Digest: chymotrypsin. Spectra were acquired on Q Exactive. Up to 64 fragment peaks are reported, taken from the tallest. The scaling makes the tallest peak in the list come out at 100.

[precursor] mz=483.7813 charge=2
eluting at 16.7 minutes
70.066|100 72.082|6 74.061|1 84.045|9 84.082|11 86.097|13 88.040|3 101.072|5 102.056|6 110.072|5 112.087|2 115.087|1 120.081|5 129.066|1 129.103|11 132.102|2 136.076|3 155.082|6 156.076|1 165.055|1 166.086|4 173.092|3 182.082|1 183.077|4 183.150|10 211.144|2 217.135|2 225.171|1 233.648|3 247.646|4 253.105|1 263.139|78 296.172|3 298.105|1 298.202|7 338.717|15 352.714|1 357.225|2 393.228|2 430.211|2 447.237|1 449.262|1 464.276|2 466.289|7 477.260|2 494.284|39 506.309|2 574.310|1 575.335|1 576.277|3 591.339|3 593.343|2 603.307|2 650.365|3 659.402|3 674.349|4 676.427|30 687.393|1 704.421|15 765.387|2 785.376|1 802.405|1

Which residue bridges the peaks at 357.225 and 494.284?
The step is 137.059; histidine (H) has residue mass 137.059 and matches it.

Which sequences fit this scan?
RISHPLPF
Confidence in the match: fairly confident
Alternative assignments: n/a

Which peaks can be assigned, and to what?
70.066 [immonium P] | 86.097 [immonium L/I] | 110.072 [immonium H] | 112.087 [immonium R-NH3] | 120.081 [immonium F] | 166.086 [y1] | 183.150 [int. PL-CO] | 211.144 [int. PL] | 247.646 [b4++] | 263.139 [y2] | 296.172 [b5++] | 352.714 [b6++] | 357.225 [b3] | 466.289 [a4] | 477.260 [b4-NH3] | 494.284 [b4] | 574.310 [b5-NH3] | 591.339 [b5] | 676.427 [a6] | 687.393 [b6-NH3] | 704.421 [b6]